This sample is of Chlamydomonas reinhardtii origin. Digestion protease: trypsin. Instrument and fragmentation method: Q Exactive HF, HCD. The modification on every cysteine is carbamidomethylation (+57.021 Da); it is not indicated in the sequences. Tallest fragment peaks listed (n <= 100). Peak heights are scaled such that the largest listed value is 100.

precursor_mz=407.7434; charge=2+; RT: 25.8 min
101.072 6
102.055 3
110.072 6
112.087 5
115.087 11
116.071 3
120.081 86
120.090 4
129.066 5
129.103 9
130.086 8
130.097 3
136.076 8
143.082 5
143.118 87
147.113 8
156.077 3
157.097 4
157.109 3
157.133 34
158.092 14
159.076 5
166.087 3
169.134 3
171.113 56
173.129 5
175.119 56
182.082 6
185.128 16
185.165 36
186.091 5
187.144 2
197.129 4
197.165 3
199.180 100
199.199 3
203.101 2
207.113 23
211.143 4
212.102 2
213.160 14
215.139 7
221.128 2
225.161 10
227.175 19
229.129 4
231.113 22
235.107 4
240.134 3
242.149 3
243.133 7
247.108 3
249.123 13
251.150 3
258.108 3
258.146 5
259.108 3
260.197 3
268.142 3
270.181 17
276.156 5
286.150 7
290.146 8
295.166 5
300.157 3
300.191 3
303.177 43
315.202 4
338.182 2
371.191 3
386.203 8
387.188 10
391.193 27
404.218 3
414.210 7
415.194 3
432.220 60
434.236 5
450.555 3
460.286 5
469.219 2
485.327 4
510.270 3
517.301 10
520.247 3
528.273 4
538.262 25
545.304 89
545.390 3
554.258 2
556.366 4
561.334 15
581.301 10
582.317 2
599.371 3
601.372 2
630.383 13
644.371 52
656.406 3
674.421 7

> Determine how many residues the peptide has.
8 residues.

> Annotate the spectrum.
102.055 Imm-E, 112.087 Imm-R-NH3, 143.118 a2, 157.109 y1-H2O, 158.092 y1-NH3, 171.113 b2, 175.119 y1, 229.129 y2-NH3, 258.108 internal EGA, 270.181 b3, 286.150 y3-NH3, 300.157 internal LEG, 303.177 y3, 371.191 internal LEGA, 414.210 y4-H2O, 415.194 y4-NH3, 432.220 y4, 528.273 y5-NH3, 545.304 y5, 644.371 y6

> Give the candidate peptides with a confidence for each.
GLVLEGAR
How sure: confident

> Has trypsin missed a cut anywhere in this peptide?
Missed sites: 0.

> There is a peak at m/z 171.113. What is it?
That's b2 at m/z 171.113, in other words the first 2 residues (GL), charge 1+.

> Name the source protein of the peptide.
Dynein alpha chain, flagellar outer arm (ODA11, Q39610), residues 4406 to 4413 (shared; other genes: 1).